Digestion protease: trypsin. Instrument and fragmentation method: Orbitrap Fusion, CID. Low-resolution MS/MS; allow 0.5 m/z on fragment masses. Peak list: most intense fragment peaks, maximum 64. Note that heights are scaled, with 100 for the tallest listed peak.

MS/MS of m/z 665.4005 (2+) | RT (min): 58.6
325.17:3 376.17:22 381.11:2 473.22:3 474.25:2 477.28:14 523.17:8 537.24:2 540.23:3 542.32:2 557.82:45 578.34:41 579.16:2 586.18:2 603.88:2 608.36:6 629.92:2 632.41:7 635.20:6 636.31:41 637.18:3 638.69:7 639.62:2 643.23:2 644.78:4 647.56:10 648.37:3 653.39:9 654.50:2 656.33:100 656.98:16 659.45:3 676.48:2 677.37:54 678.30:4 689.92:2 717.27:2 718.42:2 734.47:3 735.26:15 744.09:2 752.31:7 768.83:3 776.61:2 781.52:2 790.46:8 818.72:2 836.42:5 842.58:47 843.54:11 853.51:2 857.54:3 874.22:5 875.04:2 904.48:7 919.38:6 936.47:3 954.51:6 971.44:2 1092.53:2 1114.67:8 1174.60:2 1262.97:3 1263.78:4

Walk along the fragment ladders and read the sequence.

The precursor has m/z 665.4005 and charge 2+, which gives a neutral mass of 1328.786 Da.

Series: y; read from: C-terminus; start: water plus a proton (19.018):
y1 376.17: +357.15 = K(+229.16)
y2 477.28: +101.11 = T
y3 578.34: +101.06 = T
y4 677.37: +99.03 = V
y5 790.46: +113.09 = L/I
y6 904.48: +114.02 = N
y8 1114.67: +210.19 = a mass that would fit L/I + P
Delta (MH+ - last y): 215.12 = a mass that would fit N + T, or Q + S

b-ion ladder, read starting at the N-terminus, from a single proton (1.007):
b ion 540.23: +539.22 = a stretch of undetermined residues
b ion 653.39: +113.16 = L/I
b ion 752.31: +98.92 = V
b ion 853.51: +101.20 = T
b ion 954.51: +101.00 = T
The whole peptide (MH+ - H2O) lies 357.27 above the last b ion, matching K(+229.16)

Combined: (215.12 Da)(210.19 Da)NLVTTK(+229.16). These steps give only the mass of each gap. Any L could be I.

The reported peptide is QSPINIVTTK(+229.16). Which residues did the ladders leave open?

The gap of 215.12 is QS, calculated 215.091.
The gap of 210.19 is PI, calculated 210.137.
The peptide's calculated mass is 1328.787 Da.

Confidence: secure
Fragment ions:
y1 +K(+229.16) 376.17
y2 +T 477.28
y3 +T 578.34
y4 +V 677.37
y5 +I 790.46
y6 +N 904.48
y8 +PI 1114.67
y8 2+ 557.82
b5 540.23
b6 +I 653.39
b7 +V 752.31
b8 +T 853.51
b9 +T 954.51
y4-H2O 659.45
b5-NH3 523.17
b6-NH3 636.31
b7-H2O 734.47
b7-NH3 735.26
b8-NH3 836.42
b9-H2O 936.47
precursor-H2O 2+ 656.33
y3 isotope 579.16
b6-NH3 isotope 637.18
b6 isotope 654.50
y4 isotope 678.30